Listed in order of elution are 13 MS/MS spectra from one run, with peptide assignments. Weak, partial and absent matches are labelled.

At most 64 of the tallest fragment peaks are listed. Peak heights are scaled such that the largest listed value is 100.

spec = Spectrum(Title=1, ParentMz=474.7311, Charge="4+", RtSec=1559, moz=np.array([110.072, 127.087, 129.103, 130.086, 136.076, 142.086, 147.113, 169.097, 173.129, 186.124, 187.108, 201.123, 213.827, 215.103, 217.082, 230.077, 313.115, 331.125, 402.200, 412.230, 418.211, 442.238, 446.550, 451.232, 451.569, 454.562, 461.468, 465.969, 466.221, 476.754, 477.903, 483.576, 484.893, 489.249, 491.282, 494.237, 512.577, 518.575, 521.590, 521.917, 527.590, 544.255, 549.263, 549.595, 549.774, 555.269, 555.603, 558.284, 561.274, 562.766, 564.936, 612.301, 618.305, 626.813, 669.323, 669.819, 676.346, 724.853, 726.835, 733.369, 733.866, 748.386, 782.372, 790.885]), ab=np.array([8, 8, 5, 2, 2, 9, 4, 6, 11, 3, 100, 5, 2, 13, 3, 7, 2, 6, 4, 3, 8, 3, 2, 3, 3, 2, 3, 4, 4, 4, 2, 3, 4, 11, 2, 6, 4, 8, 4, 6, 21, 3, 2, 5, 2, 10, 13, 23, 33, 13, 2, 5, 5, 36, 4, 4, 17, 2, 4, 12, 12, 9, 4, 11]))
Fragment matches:
147.113 → y1 +K
412.230 → y6^2+
476.754 → y7^2+ +E
558.284 → y8^2+ +Y
626.813 → y9^2+ +H
418.211 → y9^3+
676.346 → y10^2+ +V
451.232 → y10^3+
733.369 → y11^2+ +N
489.249 → y11^3+
790.885 → y12^2+ +N(+0.98)
527.590 → y12^3+
561.274 → y13^3+ +T
215.103 → b2 +DV
129.103 → y1-H2O
130.086 → y1-NH3
549.774 → y8-NH3^2+
618.305 → y9-NH3^2+
724.853 → y11-NH3^2+
782.372 → y12-NH3^2+
187.108 → a2
173.129 → internal-VT-CO
201.123 → internal-VT
217.082 → internal-TN(+0.98)
230.077 → internal-N(+0.98)N
313.115 → internal-TN(+0.98)N-H2O
331.125 → internal-TN(+0.98)N
110.072 → Imm-H
136.076 → Imm-Y
451.569 → y10^3+ isotope
733.866 → y11^2+ isotope
Candidate peptides:
  DVTN(+0.98)NVHYENYRSRK, probability 65%
  DVTNN(+0.98)VHYENYRSRK, probability 30%
These differ only in where the modification sits.
Measured neutral mass: 1894.895 Da

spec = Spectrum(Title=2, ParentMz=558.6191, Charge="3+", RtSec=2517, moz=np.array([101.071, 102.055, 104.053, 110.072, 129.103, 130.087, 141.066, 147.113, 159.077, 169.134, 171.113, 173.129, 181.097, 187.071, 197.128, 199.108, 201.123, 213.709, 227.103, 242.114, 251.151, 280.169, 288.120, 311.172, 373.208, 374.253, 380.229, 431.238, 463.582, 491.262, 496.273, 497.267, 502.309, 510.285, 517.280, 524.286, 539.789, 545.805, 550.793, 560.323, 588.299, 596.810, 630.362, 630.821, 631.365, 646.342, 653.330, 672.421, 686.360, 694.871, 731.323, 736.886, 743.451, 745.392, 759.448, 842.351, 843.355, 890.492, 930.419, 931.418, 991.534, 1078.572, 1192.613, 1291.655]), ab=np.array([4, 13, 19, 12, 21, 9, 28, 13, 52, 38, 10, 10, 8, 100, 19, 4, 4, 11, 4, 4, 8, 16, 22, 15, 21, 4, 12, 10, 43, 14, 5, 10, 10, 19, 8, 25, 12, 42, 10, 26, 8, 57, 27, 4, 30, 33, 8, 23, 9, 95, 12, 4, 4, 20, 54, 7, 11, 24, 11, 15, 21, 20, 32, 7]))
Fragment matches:
147.113 → y1 +K
374.253 → y3 +AR
502.309 → y4 +Q
280.169 → y5^2+ +G
672.421 → y6 +I
759.448 → y7 +S
380.229 → y7^2+
890.492 → y8 +M
991.534 → y9 +T
496.273 → y9^2+
1078.572 → y10 +S
539.789 → y10^2+
1192.613 → y11 +N
596.810 → y11^2+
646.342 → y12^2+ +V
187.071 → b2 +GE
129.103 → y1-H2O
130.087 → y1-NH3
588.299 → y11-NH3^2+
159.077 → a2
242.114 → a3
171.113 → internal-IG
173.129 → internal-SI-CO
201.123 → internal-SI
101.071 → Imm-Q
102.055 → Imm-E
104.053 → Imm-M
Candidate peptides:
  GET(-18.01)P(+15.99)VNSTMSIGQARK, probability 40%
Measured neutral mass: 1672.835 Da

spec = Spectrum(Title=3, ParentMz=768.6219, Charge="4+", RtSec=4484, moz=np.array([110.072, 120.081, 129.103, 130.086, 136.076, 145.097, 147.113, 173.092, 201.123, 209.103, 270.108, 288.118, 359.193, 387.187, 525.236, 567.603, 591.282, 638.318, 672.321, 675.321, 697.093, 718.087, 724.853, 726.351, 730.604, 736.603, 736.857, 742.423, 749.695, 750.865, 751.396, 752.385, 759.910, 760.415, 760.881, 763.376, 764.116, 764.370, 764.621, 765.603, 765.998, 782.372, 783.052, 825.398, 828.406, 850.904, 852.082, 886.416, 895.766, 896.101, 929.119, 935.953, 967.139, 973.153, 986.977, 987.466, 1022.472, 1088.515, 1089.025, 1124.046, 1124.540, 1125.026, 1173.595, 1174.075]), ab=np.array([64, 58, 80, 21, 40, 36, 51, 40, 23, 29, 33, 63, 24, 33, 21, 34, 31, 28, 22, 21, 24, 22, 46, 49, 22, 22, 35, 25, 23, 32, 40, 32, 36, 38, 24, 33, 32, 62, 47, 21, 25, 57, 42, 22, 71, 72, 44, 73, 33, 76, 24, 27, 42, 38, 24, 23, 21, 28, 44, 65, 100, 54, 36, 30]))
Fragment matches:
147.113 → y1 +K
675.321 → y11^2+
724.853 → y12^2+ +V
782.372 → y13^2+ +D
850.904 → y14^2+ +H
567.603 → y14^3+
886.416 → y15^2+ +A
591.282 → y15^3+
935.953 → y16^2+ +V
1088.515 → y19^2+ +GFT
1124.046 → y20^2+ +A
749.695 → y20^3+
1173.595 → y21^2+ +V
828.406 → y22^3+ +H
852.082 → y23^3+ +A
895.766 → y24^3+ +M
967.139 → y26^3+ +DV
750.865 → y27^4+ +T
173.092 → b2 +AT
288.118 → b3 +D
387.187 → b4 +V
825.398 → b8
129.103 → y1-H2O
130.086 → y1-NH3
270.108 → b3-H2O
145.097 → a2
359.193 → a4
764.116 → prec-H2O^4+
764.370 → prec-NH3^4+
201.123 → internal-TV
209.103 → internal-AH
110.072 → Imm-H
120.081 → Imm-F
764.621 → prec-NH3^4+ isotope
896.101 → y24^3+ isotope
1089.025 → y19^2+ isotope
1124.540 → y20^2+ isotope
Candidate peptides:
  ATDVMAHVAGFTVAHDVSARDWQMRN(+0.98)GK, probability 95%
Chemical formula: C131H203N41O41S2
Bond coverage: 16 of 27
Measured neutral mass: 3070.458 Da

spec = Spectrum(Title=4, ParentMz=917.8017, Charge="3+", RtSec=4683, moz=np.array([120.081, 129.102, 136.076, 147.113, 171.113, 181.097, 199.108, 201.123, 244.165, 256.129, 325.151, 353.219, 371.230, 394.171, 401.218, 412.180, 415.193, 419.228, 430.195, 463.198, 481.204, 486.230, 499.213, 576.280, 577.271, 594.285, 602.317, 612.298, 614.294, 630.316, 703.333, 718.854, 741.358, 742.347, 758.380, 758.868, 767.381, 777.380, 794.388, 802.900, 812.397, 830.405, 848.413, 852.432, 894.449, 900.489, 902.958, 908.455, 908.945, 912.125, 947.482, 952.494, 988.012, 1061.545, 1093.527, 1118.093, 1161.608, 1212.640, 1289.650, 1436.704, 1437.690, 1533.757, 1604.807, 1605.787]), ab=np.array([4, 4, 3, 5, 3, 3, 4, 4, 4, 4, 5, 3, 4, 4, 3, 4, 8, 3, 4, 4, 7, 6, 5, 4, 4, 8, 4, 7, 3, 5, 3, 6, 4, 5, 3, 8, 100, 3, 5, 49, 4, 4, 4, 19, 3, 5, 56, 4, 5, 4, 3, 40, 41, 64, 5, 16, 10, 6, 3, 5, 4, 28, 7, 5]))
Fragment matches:
147.113 → y1 +K
415.193 → y5
486.230 → y6 +A
614.294 → y7 +Q
742.347 → y8 +Q
1436.704 → y15
718.854 → y15^2+
1533.757 → y16 +P
767.381 → y16^2+
1604.807 → y17 +A
802.900 → y17^2+
852.432 → y18^2+ +V
902.958 → y19^2+ +T
952.494 → y20^2+ +V
988.012 → y21^2+ +A
1061.545 → y22^2+ +F
1118.093 → y23^2+ +L
1161.608 → y24^2+ +S
430.195 → b5
630.316 → b7 +SL
777.380 → b8 +F
848.413 → b9 +A
947.482 → b10 +V
129.102 → y1-H2O
758.380 → y16-H2O^2+
758.868 → y16-NH3^2+
794.388 → y17-NH3^2+
894.449 → y19-NH3^2+
412.180 → b5-H2O
499.213 → b6-H2O
612.298 → b7-H2O
830.405 → b9-H2O
602.317 → a7
912.125 → prec-NH3^3+
171.113 → internal-AV
181.097 → internal-PT-H2O
199.108 → internal-PT
201.123 → internal-SL
256.129 → internal-GPT
371.230 → internal-AVTV
419.228 → internal-SLFA
120.081 → Imm-F
Candidate peptides:
  SSGPTSLFAVTVAPPGARQGQQQAGGD(-18.01)GK, probability 85%
Chemical formula: C117H187N37O40
Bond coverage: 15 of 28
Measured neutral mass: 2750.383 Da

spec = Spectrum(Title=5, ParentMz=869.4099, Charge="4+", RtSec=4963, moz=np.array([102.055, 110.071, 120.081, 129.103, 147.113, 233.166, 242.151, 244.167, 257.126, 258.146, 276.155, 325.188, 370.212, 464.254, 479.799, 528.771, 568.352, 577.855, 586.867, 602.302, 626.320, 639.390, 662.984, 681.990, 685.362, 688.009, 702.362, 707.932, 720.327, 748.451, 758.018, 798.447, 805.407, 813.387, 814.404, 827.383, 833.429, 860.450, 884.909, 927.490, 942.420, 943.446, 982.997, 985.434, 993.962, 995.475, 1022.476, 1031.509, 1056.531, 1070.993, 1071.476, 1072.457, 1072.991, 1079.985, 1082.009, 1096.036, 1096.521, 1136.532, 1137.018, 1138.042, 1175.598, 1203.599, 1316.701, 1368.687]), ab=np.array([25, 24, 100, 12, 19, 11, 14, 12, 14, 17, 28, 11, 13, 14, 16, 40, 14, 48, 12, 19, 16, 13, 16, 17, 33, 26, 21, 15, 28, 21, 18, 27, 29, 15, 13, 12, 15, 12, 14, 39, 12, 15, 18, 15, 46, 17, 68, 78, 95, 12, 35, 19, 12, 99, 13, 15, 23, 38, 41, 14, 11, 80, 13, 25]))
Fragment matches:
147.113 → y1 +K
276.155 → y2 +E
993.962 → y17^2+
662.984 → y17^3+
1022.476 → y18^2+ +G
681.990 → y18^3+
1079.985 → y19^2+ +N(+0.98)
720.327 → y19^3+
1136.532 → y20^2+ +I
758.018 → y20^3+
685.362 → b6
798.447 → b7 +L
927.490 → b8 +E
464.254 → b8^2+
1056.531 → b9 +E
528.771 → b9^2+
1203.599 → b10 +F
602.302 → b10^2+
1316.701 → b11 +I
129.103 → y1-H2O
258.146 → y2-H2O
985.434 → y17-NH3^2+
1070.993 → y19-H2O^2+
1071.476 → y19-NH3^2+
242.151 → internal-IQ
257.126 → internal-QQ
370.212 → internal-IQQ
102.055 → Imm-E
110.071 → Imm-H
120.081 → Imm-F
Candidate peptides:
  TNRLAELEEFIN(+0.98)GPNNAHIQQVGDRCYDEK, probability 90%
Chemical formula: C147H228N44O52S
Bond coverage: 10 of 29
Measured neutral mass: 3473.610 Da

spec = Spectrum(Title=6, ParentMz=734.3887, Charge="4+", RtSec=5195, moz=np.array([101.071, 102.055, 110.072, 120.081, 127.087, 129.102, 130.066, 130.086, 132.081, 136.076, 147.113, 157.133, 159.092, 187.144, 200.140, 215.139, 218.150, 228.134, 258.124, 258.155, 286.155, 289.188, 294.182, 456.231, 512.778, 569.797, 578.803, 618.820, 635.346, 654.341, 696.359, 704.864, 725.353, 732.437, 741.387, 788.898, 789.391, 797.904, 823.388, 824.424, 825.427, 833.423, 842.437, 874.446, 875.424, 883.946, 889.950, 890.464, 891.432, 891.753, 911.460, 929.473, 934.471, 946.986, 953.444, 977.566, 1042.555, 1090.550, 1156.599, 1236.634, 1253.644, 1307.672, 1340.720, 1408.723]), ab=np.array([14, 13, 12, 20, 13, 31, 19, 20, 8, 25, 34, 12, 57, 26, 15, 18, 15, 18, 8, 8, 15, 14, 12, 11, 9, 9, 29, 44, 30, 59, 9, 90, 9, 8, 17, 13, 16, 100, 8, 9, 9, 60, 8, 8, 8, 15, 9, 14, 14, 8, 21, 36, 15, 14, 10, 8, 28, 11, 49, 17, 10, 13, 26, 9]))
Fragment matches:
147.113 → y1 +K
218.150 → y2 +A
289.188 → y3 +A
1236.634 → y12
618.820 → y12^2+
1307.672 → y13 +A
654.341 → y13^2+
1408.723 → y14 +T
704.864 → y14^2+
797.904 → y15^2+ +W
833.423 → y16^2+ +A
946.986 → y18^2+ +NL
741.387 → b6
842.437 → b7 +T
929.473 → b8 +S
1042.555 → b9 +I
1156.599 → b10 +N
578.803 → b10^2+
635.346 → b11^2+ +L
1340.720 → b12 +A
129.102 → y1-H2O
130.086 → y1-NH3
200.140 → y2-H2O
788.898 → y15-H2O^2+
789.391 → y15-NH3^2+
824.424 → b7-H2O
911.460 → b8-H2O
456.231 → b8-H2O^2+
512.778 → b9-H2O^2+
569.797 → b10-H2O^2+
228.134 → internal-IN
258.124 → internal-AW
258.155 → internal-TR
102.055 → Imm-E
120.081 → Imm-F
159.092 → Imm-W
825.427 → b7-H2O isotope
Candidate peptides:
  VNERIETSINLAWTAGSN(+0.98)NTRFGIAAK, probability 75%
  VNERIETSINLAWTAGSNN(+0.98)TRFGIAAK, probability 5%
These differ only in where the modification sits.
Measured neutral mass: 2933.526 Da

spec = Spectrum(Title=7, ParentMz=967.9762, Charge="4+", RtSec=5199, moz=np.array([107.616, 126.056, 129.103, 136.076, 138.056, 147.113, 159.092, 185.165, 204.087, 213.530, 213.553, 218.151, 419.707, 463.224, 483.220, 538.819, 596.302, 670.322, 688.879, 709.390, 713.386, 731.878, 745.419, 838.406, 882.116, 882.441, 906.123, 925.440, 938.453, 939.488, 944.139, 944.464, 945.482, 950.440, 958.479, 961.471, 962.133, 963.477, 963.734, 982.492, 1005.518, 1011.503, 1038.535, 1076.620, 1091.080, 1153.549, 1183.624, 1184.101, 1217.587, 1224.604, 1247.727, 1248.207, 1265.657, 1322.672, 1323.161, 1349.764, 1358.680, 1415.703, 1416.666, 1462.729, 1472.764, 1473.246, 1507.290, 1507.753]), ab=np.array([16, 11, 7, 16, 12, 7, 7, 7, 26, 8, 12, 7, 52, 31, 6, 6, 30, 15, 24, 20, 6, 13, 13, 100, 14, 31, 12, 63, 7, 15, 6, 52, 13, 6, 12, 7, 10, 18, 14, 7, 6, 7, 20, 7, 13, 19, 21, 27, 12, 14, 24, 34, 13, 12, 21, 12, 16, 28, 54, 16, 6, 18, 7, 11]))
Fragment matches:
147.113 → y1 +K
218.151 → y2 +A
670.322 → y6
838.406 → y8 +PA
419.707 → y8^2+
925.440 → y9 +S
463.224 → y9^2+
1038.535 → y10 +L
1153.549 → y11 +D
1224.604 → y12 +A
1076.620 → b10
538.819 → b10^2+
688.879 → b12^2+ +WN
745.419 → b13^2+ +L
1091.080 → b19^2+
1184.101 → b20^2+ +W
1265.657 → b21^2+ +Y
1323.161 → b22^2+ +D
882.441 → b22^3+
1358.680 → b23^2+ +A
906.123 → b23^3+
944.464 → b24^3+ +D
129.103 → y1-H2O
1507.753 → b26-NH3^2+
185.165 → a2
963.477 → prec-H2O^4+
963.734 → prec-NH3^4+
136.076 → Imm-Y
159.092 → Imm-W
Candidate peptides:
  LVLIRHGESAWNLEN(+0.98)RFSGWYDADLSPAGHEEAK, probability 55%
  LVLIRHGESAWNLENRFSGWYDADLSPAGHEEAK as its M+1 isotope, probability 25%
The extra dalton could be deamidation or an isotope peak.
Measured neutral mass: 3867.876 Da

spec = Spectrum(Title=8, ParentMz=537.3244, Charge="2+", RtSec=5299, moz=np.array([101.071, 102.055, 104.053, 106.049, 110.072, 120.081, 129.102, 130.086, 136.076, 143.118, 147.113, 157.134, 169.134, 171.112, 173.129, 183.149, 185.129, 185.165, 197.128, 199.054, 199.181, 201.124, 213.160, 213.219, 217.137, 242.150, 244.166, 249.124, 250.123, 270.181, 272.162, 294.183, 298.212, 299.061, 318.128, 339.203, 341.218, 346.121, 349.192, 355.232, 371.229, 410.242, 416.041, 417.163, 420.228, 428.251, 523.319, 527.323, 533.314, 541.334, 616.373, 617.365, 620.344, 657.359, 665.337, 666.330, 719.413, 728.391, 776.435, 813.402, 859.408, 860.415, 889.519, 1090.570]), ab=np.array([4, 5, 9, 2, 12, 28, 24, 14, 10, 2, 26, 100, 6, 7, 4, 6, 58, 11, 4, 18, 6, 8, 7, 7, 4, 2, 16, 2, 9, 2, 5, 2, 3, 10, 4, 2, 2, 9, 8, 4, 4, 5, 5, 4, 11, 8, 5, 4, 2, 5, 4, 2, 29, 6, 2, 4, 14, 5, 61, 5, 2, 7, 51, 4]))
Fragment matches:
147.113 → y1 +K
250.123 → y2 +C
349.192 → y3 +V
420.228 → y4 +A
533.314 → y5 +L
620.344 → y6 +S
719.413 → y7 +V
776.435 → y8 +G
889.519 → y9 +L
185.129 → b2 +AI
298.212 → b3 +L
355.232 → b4 +G
541.334 → b6 +VS
129.102 → y1-H2O
130.086 → y1-NH3
523.319 → b6-H2O
157.134 → a2
143.118 → internal-LG-CO
171.112 → internal-LG
173.129 → internal-SL-CO
201.124 → internal-SL
270.181 → internal-LGV
272.162 → internal-SLA
371.229 → internal-VSLA
Candidate peptides:
  AILGVSLAVCK, probability 99%
Chemical formula: C48H88N12O13S
Bond coverage: 9 of 10
Measured neutral mass: 1072.634 Da

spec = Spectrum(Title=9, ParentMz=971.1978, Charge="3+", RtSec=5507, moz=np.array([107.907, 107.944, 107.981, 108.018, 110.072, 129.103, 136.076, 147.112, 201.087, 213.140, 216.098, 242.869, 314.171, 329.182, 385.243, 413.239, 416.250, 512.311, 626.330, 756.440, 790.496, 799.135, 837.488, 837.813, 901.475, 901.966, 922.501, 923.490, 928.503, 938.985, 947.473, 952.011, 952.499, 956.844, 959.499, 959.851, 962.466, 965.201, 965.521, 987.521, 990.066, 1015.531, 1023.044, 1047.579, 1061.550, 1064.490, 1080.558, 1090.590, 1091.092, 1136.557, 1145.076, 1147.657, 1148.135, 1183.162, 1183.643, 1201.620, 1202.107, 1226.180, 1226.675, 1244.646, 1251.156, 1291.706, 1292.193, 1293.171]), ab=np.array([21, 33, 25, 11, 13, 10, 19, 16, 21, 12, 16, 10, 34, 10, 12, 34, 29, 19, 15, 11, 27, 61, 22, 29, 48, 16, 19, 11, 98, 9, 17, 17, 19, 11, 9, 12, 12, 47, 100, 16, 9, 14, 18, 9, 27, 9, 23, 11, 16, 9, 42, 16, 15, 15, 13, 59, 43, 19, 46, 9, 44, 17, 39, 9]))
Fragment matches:
147.112 → y1 +K
990.066 → y17^2+
1047.579 → y18^2+ +D
1091.092 → y19^2+ +S
1147.657 → y20^2+ +L
1183.162 → y21^2+ +A
1226.675 → y22^2+ +S
1292.193 → y23^2+ +M
216.098 → b3 +SGA
329.182 → b4 +I
901.966 → b17^2+
129.103 → y1-H2O
922.501 → y8-NH3
965.201 → prec-H2O^3+
965.521 → prec-NH3^3+
110.072 → Imm-H
Candidate peptides:
  SGAIMSALSDTEIQREIGISN(+0.98)ALHRLK, probability 60%
  SGAIMSALSDTEIQ(+0.98)REIGISNALHRLK, probability 20%
Measured neutral mass: 2910.572 Da

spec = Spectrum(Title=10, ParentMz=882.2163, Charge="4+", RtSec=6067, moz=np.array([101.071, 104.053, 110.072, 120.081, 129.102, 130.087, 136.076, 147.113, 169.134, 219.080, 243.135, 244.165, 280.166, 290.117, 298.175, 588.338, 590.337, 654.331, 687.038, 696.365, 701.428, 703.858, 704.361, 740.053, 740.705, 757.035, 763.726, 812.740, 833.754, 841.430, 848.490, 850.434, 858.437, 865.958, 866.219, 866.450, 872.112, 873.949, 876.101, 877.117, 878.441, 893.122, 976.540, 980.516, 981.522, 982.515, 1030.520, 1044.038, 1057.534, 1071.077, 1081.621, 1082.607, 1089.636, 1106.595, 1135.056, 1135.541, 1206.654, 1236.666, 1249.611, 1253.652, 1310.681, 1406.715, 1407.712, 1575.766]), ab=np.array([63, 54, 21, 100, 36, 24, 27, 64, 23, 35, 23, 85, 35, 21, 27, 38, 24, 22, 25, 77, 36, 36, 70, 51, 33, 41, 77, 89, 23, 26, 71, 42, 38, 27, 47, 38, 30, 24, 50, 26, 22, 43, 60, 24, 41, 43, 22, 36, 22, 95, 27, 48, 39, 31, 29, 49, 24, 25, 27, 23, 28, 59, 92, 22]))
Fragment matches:
147.113 → y1 +K
244.165 → y2 +P
588.338 → y6
701.428 → y7 +I
848.490 → y8 +F
976.540 → y9 +Q
1089.636 → y10 +L
1236.666 → y11 +M(+15.99)
1044.038 → b18^2+
696.365 → b18^3+
740.053 → b19^3+ +M
763.726 → b20^3+ +A
812.740 → b21^3+ +M(+15.99)
850.434 → b22^3+ +L
893.122 → b23^3+ +Q
129.102 → y1-H2O
130.087 → y1-NH3
1575.766 → b28-H2O^2+
865.958 → prec-CH4SO^4+
219.080 → internal-AM(+15.99)
101.071 → Imm-Q
104.053 → Imm-M
120.081 → Imm-F
136.076 → Imm-Y
Candidate peptides:
  TYLRLRPDRVAMQDATAQMAM(+15.99)LQFISSGLPK as its M+1 isotope, probability 40%
  TYLRLRPDRVAM(+15.99)QDATAQMAMLQFISSGLPK as its M+1 isotope, probability 30%
  TYLRLRPDRVAMQDATAQM(+15.99)AMLQFISSGLPK as its M+1 isotope, probability 20%
These differ only in where the modification sits.
Measured neutral mass: 3524.836 Da (M+1 peak)

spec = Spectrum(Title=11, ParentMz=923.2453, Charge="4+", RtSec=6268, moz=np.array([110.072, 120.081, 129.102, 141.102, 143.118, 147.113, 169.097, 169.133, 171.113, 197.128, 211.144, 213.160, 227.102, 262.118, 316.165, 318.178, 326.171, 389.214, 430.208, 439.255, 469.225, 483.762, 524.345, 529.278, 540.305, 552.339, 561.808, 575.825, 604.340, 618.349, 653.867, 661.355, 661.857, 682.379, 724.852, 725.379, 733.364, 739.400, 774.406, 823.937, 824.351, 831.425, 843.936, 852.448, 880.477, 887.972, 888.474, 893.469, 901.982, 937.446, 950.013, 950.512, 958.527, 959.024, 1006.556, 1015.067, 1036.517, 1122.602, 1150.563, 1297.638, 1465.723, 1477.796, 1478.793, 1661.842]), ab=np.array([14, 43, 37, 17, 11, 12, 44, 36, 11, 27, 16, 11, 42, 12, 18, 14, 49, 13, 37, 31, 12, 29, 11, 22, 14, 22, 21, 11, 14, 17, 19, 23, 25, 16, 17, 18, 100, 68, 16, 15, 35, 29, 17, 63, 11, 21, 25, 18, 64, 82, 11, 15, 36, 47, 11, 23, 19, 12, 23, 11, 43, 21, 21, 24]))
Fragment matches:
147.113 → y1 +K
318.178 → y3 +GN
389.214 → y4 +A
937.446 → y10
469.225 → y10^2+
1036.517 → y11 +V
1150.563 → y12 +N
1297.638 → y13 +F
1465.723 → y15 +PA
733.364 → y15^2+
1661.842 → y17 +PV
831.425 → y17^2+
887.972 → y18^2+ +L
1122.602 → b10
561.808 → b10^2+
618.349 → b11^2+ +L
653.867 → b12^2+ +A
682.379 → b13^2+ +G
1477.796 → b14 +N
739.400 → b14^2+
852.448 → b16^2+ +PE
901.982 → b17^2+ +V
958.527 → b18^2+ +I
1015.067 → b19^2+ +L
724.852 → y15-NH3^2+
843.936 → b16-NH3^2+
893.469 → b17-NH3^2+
950.013 → b18-NH3^2+
1006.556 → b19-NH3^2+
129.102 → a2
141.102 → internal-PA-CO
169.097 → internal-PA
169.133 → internal-VP-CO
197.128 → internal-VP
211.144 → internal-PL
213.160 → internal-VI
227.102 → internal-PE
262.118 → internal-FN
316.165 → internal-PAF
326.171 → internal-PEV
430.208 → internal-PAFN
439.255 → internal-PEVI
529.278 → internal-PAFNV
552.339 → internal-PEVIL
110.072 → Imm-H
120.081 → Imm-F
888.474 → y18^2+ isotope
950.512 → b18-NH3^2+ isotope
959.024 → b18^2+ isotope
1478.793 → b14 isotope
Candidate peptides:
  GVPLYRHIADLAGNPEVILPVPAFNVIN(-17.03)GGSHAGNK, probability 65%
Measured neutral mass: 3688.952 Da

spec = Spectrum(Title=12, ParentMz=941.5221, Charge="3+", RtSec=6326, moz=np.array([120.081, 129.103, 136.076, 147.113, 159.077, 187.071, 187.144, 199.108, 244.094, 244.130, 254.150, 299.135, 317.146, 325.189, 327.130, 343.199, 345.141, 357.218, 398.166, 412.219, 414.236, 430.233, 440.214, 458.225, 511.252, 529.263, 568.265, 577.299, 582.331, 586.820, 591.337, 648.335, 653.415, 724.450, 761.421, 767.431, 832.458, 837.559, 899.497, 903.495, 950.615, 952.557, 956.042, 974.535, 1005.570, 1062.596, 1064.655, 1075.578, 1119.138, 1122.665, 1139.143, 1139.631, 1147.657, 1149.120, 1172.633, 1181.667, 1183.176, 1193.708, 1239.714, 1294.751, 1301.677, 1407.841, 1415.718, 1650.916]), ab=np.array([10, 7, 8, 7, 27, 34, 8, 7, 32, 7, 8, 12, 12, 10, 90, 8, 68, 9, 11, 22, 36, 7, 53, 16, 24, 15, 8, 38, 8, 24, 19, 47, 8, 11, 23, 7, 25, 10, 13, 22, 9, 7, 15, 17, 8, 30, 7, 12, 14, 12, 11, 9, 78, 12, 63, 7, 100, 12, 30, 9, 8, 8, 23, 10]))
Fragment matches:
147.113 → y1 +K
244.130 → y2 +D(-18.01)
414.236 → y4 +GL
577.299 → y5 +Y
648.335 → y6 +A
761.421 → y7 +I
832.458 → y8 +A
903.495 → y9 +A
974.535 → y10 +A
1075.578 → y11 +T
1172.633 → y12 +P
586.820 → y12^2+
1301.677 → y13 +E
1415.718 → y14 +N
899.497 → y17^2+ +RII
956.042 → y18^2+ +L
1005.570 → y19^2+ +V
1062.596 → y20^2+ +N
1119.138 → y21^2+ +L
1147.657 → y22^2+ +G
1183.176 → y23^2+ +A
1239.714 → y24^2+ +I
187.071 → b2 +DA
244.094 → b3 +G
345.141 → b4 +T
458.225 → b5 +I
529.263 → b6 +A
1181.667 → b12
591.337 → b12^2+
1294.751 → b13 +I
1407.841 → b14 +I
1650.916 → b16 +NE
129.103 → y1-H2O
199.108 → y4-NH3^2+
1139.143 → y22-NH3^2+
327.130 → b4-H2O
440.214 → b5-H2O
511.252 → b6-H2O
582.331 → b12-H2O^2+
159.077 → a2
317.146 → a4
430.233 → a5
343.199 → internal-AGTI
412.219 → internal-PTAAA
136.076 → Imm-Y
Candidate peptides:
  DAGTIAGLNVLRIINEPTAAAIAYGLD(-18.01)K, probability 90%
Chemical formula: C126H208N34O39
Bond coverage: 25 of 27
Measured neutral mass: 2821.544 Da

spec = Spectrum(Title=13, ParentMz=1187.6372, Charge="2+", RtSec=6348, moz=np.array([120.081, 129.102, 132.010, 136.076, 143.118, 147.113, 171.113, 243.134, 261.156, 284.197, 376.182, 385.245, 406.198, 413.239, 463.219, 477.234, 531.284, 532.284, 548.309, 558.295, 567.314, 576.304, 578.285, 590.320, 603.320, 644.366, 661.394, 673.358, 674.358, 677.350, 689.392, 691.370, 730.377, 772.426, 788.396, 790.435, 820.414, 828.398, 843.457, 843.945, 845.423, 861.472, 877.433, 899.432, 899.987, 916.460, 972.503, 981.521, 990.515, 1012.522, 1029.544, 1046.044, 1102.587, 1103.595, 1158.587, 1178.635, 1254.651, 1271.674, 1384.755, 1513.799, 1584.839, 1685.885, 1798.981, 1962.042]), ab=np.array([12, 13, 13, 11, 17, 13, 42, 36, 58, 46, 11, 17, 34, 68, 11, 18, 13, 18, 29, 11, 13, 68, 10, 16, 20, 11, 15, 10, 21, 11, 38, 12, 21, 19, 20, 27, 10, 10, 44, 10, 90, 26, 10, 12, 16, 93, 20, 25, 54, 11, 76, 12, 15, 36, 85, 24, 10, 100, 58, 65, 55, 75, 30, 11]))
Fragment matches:
147.113 → y1 +K
261.156 → y2 +N
376.182 → y3 +D
532.284 → y4 +R
603.320 → y5 +A
674.358 → y6 +A
788.396 → y7 +N
845.423 → y8 +G
916.460 → y9 +A
1029.544 → y10 +L
1158.587 → y11 +E
1271.674 → y12 +L
1384.755 → y13 +I
1513.799 → y14 +E
1584.839 → y15 +A
1685.885 → y16 +T
1798.981 → y17 +L
899.987 → y17^2+
1962.042 → y18 +Y
981.521 → y18^2+
1046.044 → y19^2+ +E
1102.587 → y20^2+ +L
171.113 → b2 +AV
284.197 → b3 +L
413.239 → b4 +E
576.304 → b5 +Y
689.392 → b6 +L
790.435 → b7 +T
861.472 → b8 +A
990.515 → b9 +E
1103.595 → b10 +I
129.102 → y1-H2O
828.398 → y8-NH3
899.432 → y9-NH3
1012.522 → y10-NH3
1254.651 → y12-NH3
558.295 → b5-H2O
772.426 → b7-H2O
972.503 → b9-H2O
143.118 → a2
385.245 → a4
548.309 → a5
661.394 → a6
1178.635 → prec-H2O^2+
243.134 → internal-LE
406.198 → internal-LEY
136.076 → Imm-Y
Candidate peptides:
  AVLEYLTAEILELAGNAARDNK, probability 99%
Chemical formula: C104H172N28O35
Bond coverage: 20 of 21
Measured neutral mass: 2373.260 Da

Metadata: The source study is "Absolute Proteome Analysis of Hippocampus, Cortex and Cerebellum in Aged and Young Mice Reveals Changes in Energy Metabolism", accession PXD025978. Taxonomy: Mus musculus. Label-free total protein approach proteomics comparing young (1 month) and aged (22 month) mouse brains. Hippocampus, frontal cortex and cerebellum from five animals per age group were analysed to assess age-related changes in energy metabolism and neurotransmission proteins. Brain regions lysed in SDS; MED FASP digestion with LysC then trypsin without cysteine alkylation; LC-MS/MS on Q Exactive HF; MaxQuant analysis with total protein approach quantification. Conditions of this sample: strain: C57BL/10J; extract: SDS lysate, MED FASP LysC and trypsin digest. Proteolysis was carried out with trypsin. Run on Q Exactive HF, fragmented with HCD.